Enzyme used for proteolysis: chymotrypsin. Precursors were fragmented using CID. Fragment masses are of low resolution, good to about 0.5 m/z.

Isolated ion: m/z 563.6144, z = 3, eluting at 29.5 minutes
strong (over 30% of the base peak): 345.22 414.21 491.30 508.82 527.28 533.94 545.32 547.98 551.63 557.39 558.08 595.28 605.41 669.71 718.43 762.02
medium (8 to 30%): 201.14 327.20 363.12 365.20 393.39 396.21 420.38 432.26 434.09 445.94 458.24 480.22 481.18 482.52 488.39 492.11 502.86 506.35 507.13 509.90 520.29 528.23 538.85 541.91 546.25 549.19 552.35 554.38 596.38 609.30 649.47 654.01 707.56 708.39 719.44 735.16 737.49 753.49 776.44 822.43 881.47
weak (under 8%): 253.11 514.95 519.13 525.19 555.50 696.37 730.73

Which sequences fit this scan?
  HRVIGSGC(+57.02)NLDSARF	99%

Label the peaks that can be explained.
365.20 -> a3 | 393.39 -> y3 or b3 | 434.09 -> b8(2+) | 480.22 -> y4 | 488.39 -> b4-H2O | 491.30 -> b9(2+) | 506.35 -> b4 | 508.82 -> b14(3+) | 520.29 -> y9(2+) | 545.32 -> b5-H2O | 546.25 -> b5-H2O M+1 | 547.98 -> b10(2+) | 595.28 -> y5 | 596.38 -> y5 M+1 | 605.41 -> b11(2+) | 707.56 -> b7 | 708.39 -> y6 | 753.49 -> b14-H2O(2+) | 776.44 -> y14(2+) | 822.43 -> y7

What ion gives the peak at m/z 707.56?
The ion observed at m/z 707.56 is b7. It represents the first 7 residues (HRVIGSG), charge 1+.

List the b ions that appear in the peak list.
b4, b7, b8, b9, b10, b11 and b14.